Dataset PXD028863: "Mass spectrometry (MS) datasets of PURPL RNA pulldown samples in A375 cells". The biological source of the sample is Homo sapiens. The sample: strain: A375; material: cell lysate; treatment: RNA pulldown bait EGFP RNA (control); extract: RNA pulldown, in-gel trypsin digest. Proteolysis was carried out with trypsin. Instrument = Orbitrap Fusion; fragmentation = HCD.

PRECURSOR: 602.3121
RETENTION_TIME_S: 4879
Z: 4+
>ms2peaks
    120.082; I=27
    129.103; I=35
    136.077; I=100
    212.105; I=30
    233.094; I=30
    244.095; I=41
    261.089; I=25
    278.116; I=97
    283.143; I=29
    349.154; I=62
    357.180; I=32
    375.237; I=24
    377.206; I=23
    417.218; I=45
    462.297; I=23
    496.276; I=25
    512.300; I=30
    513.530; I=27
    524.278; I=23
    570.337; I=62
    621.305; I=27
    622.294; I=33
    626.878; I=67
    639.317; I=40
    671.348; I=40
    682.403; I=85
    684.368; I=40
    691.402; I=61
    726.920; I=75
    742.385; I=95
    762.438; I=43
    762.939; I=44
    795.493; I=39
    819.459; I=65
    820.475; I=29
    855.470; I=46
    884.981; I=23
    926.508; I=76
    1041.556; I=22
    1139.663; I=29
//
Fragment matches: 375.237: y3 | 512.300: y4 | 682.403: y6 | 795.493: y7 | 462.297: y8++ | 1139.663: y10 | 570.337: y10++ | 626.878: y11++ | 691.402: y12++ | 726.920: y13++ | 762.438: y14++ | 819.459: y15++ | 622.294: b6 | 283.143: internal PNA | 762.939: y14++ isotope
Matches:
* (-17.03)-QDLPNAM(+15.99)NAAEITDKLGLHSLR | 99%
Modified residues: cyclisation to pyroglutamate on the N-terminus and oxidation on M7
Error: +7.6 ppm
Intensity explained: 40%
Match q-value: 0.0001
Observed mass: 2405.219 Da
Order not shown by the fragments: Q1-A6, T13-D14, G17-L18, S20-R22